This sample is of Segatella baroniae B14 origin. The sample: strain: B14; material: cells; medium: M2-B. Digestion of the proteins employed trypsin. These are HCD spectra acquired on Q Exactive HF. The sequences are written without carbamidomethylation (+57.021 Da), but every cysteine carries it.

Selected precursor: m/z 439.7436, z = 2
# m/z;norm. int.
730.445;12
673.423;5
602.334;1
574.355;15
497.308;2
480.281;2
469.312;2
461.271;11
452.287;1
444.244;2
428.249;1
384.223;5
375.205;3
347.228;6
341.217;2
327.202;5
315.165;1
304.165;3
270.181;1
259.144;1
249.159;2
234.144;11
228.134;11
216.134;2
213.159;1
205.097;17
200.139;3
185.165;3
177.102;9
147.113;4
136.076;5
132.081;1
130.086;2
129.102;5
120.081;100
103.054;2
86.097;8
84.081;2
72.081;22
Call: YLNLPMK
Certainty: strong, 90%
Formula: C41H67N9O10S | Monoisotopic mass: 877.4732 Da | Precursor mass error: -0.6 ppm | Intensity explained: 11% | From protein: Aminopeptidase (pepC, D8DUW6) | Neutral mass: 877.473 Da | Residues whose order the peaks leave open: Y1-L2, N3-L4, P5-M6
Fragment ions: 84.081 is Imm-K-NH3, 86.097 is Imm-L/I, 129.102 is y1-H2O, 130.086 is y1-NH3, 136.076 is Imm-Y, 147.113 is y1, 249.159 is a2, 259.144 is b2-H2O, 375.205 is y3, 602.334 is y5
Another precursor seems to contribute: FGVINISK, 2+, precursor 439.26. Ions: 205.097 is b2, 234.144 is y2, 304.165 is b3, 347.228 is y3, 461.271 is y4, 574.355 is y5, 673.423 is y6, 730.445 is y7